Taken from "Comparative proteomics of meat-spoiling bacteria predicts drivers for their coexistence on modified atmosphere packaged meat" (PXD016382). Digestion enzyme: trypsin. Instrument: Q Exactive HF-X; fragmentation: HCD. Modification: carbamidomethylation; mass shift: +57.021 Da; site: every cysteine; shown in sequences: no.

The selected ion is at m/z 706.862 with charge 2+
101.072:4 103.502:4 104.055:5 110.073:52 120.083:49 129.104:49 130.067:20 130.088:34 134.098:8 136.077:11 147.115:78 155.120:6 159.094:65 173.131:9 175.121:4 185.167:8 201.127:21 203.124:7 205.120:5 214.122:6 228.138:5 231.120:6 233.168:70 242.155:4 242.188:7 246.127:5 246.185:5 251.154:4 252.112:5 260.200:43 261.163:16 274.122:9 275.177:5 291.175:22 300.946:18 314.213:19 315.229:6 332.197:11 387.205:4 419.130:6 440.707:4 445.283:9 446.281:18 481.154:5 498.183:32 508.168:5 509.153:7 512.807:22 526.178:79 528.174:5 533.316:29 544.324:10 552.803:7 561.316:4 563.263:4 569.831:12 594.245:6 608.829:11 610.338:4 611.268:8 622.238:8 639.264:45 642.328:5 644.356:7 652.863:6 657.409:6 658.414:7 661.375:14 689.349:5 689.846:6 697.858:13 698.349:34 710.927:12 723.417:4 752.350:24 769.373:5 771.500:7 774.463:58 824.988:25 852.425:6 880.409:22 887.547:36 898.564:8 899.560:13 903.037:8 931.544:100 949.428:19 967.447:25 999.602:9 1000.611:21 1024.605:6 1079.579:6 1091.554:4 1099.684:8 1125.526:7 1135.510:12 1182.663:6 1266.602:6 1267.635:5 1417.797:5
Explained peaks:
- immonium Q, 101.07
- immonium M, 104.06
- immonium H, 110.07
- y1-18, 129.10
- y1-17, 130.09
- y1, 147.12
- immonium W, 159.09
- internal LQ, 242.16
- y2-18, 242.19
- internal SW-28, 246.13
- internal HI, 251.15
- internal NH, 252.11
- y2, 260.20
- internal SW, 274.12
- internal SWL, 387.21
- b7(2+), 440.71
- y3, 446.28
- a4, 498.18
- b4-18, 508.17
- b4-17, 509.15
- y8(2+), 512.81
- b4, 526.18
- y4, 533.32
- y9-17(2+), 561.32
- y9(2+), 569.83
- a5, 611.27
- b5-17, 622.24
- b5, 639.26
- y5, 661.38
- precursor-18(2+), 697.86
- precursor-17(2+), 698.35
- b6, 752.35
- y6, 774.46
- b7, 880.41
- y7, 887.55
- b8-18, 949.43
- b8, 967.45
- y8, 1024.61
- b9-18, 1135.51
- b10, 1266.60
Top candidate: [Formyl]-MDNHILQSWLK (prob. 0.80)
Measured neutral mass: 1411.709 Da